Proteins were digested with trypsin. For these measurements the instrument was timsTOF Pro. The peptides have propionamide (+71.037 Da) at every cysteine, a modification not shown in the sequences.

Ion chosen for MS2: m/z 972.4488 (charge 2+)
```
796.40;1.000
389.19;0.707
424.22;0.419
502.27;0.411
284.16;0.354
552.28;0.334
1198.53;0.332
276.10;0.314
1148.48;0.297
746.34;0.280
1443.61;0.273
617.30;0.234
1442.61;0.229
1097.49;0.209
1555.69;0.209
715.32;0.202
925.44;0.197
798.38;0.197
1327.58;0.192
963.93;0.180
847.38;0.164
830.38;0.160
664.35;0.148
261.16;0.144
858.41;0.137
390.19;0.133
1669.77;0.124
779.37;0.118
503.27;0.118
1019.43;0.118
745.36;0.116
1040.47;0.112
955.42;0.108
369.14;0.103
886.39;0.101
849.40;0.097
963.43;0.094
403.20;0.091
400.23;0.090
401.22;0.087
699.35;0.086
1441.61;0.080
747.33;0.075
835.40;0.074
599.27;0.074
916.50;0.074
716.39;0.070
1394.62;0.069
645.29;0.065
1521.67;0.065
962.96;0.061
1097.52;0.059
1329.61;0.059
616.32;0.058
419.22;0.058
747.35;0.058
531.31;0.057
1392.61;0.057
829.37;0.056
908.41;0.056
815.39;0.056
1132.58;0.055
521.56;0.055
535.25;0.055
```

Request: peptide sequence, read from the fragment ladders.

In neutral form, the 2+ precursor at m/z 972.4488 has a mass of 1942.883 Da.

The y-ion series, read from the C-terminus, with a start of 19.018 (water plus a proton):
y2 261.16: +242.14 = a mass that would fit E + L/I, or K + N
y3 424.22: +163.06 = Y
y4 552.28: +128.06 = Q
y5 699.35: +147.07 = F
y6 796.40: +97.05 = P
y7 925.44: +129.04 = E
y8 1040.47: +115.03 = D
y9 1097.49: +57.02 = G
y10 1198.53: +101.04 = T
y11 1327.58: +129.05 = E
y12 1442.61: +115.03 = possibly D
y13 1555.69: +113.08 = L/I
Delta mass, final y ion to intact peptide (MH+): 388.20 = residues not identified by this step

b fragments, read from the N-terminus, starting with one proton (1.007):
b2 276.10: +275.09 = a mass that would fit C(+71.04) + T, or M(+15.99) + Q
b3 389.19: +113.09 = L/I
b4 502.27: +113.08 = L/I
b5 617.30: +115.03 = possibly D
b6 746.34: +129.04 = E
b7 847.38: +101.04 = T
b9 1019.43: +172.05 = a mass that would fit D + G
b10 1148.48: +129.05 = E
b12 1392.61: +244.13 = a mass that would fit F + P, or L/I + M

These singly charged ions give only part of the sequence: {275.09}LL{115.03}ETGDEPFQY{242.14}. L = Leu or Ile.

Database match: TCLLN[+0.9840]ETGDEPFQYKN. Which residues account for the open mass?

The gap of 275.09 is TC[+71.0371], calculated 275.094.
The gap of 115.03 is N[+0.9840], calculated 115.027.
The gap of 242.14 is KN, calculated 242.138.
Calculated mass 1942.862 Da; observed 1942.883 Da.

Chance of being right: 0.99
Peak assignments: {"261.16": "y2 +KN", "424.22": "y3 +Y", "552.28": "y4 +Q", "699.35": "y5 +F", "796.40": "y6 +P", "925.44": "y7 +E", "1040.47": "y8 +D", "1097.49": "y9 +G", "1198.53": "y10 +T", "1327.58": "y11 +E", "1442.61": "y12 +N[+0.9840]", "1555.69": "y13 +L", "276.10": "b2 +TC", "389.19": "b3 +L", "502.27": "b4 +L", "617.30": "b5 +N[+0.9840]", "746.34": "b6 +E", "847.38": "b7 +T", "1019.43": "b9 +GD", "1148.48": "b10 +E", "1392.61": "b12 +PF", "535.25": "y4-17", "779.37": "y6-17", "908.41": "y7-17", "829.37": "b7-18", "886.39": "b8-18", "963.43": "parent-18^2", "963.93": "parent-17^2", "401.22": "int CLL", "664.35": "int PFQYK", "1443.61": "y12+i"}